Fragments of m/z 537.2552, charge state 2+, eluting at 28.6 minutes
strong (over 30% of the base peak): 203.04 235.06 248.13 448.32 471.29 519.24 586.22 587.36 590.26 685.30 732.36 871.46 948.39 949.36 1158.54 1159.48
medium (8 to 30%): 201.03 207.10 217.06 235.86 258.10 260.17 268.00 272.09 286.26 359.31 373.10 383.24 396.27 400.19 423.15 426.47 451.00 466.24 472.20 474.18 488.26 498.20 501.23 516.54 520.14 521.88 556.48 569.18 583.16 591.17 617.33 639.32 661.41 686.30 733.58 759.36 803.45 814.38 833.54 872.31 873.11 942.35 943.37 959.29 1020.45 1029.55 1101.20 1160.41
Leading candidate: MAGEVDAPGAR
Confidence: 0.99
Mods: none
Chemical formula: C43H72N14O16S
Precursor error: -1.2 ppm
Matched intensity: 31%
Cleavages seen: 7 of 10
Peak annotations: 203.04 is b2; 260.17 is b3; 400.19 is y4; 471.29 is y5; 472.20 is y5 iso1; 488.26 is b5; 569.18 is y6-NH3; 586.22 is y6; 685.30 is y7; 686.30 is y7 iso1; 814.38 is y8; 871.46 is y9; 872.31 is y9 iso1; 942.35 is y10; 943.37 is y10 iso1

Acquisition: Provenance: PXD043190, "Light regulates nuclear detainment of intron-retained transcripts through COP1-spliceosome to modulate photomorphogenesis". The sample derives from Arabidopsis thaliana. Sample conditions: genotype: DCS5 overexpression (YFP tag); treatment: immunoprecipitation bait DCS5 (YFP tag). For digestion, trypsin was used. Spectra were recorded on Orbitrap Fusion using HCD fragmentation. MS2 resolution: low (0.5 m/z tolerance).